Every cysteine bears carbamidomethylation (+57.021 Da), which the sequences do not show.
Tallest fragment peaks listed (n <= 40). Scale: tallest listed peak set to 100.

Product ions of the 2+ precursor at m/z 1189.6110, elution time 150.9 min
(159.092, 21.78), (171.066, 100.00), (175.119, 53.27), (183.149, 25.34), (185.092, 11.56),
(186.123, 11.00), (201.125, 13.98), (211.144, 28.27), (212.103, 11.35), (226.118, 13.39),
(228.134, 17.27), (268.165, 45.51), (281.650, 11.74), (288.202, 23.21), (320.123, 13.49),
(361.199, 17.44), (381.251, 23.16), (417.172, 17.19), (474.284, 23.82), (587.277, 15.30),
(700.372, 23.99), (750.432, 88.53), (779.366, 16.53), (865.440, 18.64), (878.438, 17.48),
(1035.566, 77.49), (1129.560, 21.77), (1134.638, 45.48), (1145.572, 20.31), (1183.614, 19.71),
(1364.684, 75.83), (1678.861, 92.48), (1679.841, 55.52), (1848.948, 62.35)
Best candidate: GFDPLGLSNIDDVGIDLYWLR
Match probability: 0.99
Modified residues: none; Molecular formula: C110H164N26O33; Monoisotopic mass: 2377.1954 Da; Explained intensity: 73%; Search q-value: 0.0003; Residues whose order the peaks leave open: G1-D3, S8-I10, G14-I15, L17-Y18
Fragment assignments:
175.119 → y1
288.202 → y2
474.284 → y3
750.432 → y5
865.440 → y6
1035.566 → y8
1134.638 → y9
1364.684 → y11
1678.861 → y14
1848.948 → y16
320.123 → b3
417.172 → b4
587.277 → b6
700.372 → b7
1129.560 → b11
183.149 → int PL-CO
201.125 → int LS
211.144 → int PL
228.134 → int NI
268.165 → int PLG
381.251 → int PLGL
159.092 → imm(W)

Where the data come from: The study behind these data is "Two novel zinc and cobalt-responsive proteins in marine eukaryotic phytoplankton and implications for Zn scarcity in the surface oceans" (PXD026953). Experimental condition: organism: Thalassiosira pseudonana; strain: CCMP1335; material: whole cells; treatment: cobalt added (no zinc); time: log phase; medium: EDTA-buffered trace metal seawater medium. Enzymatic digestion was performed using trypsin. Spectrometer: Q Exactive.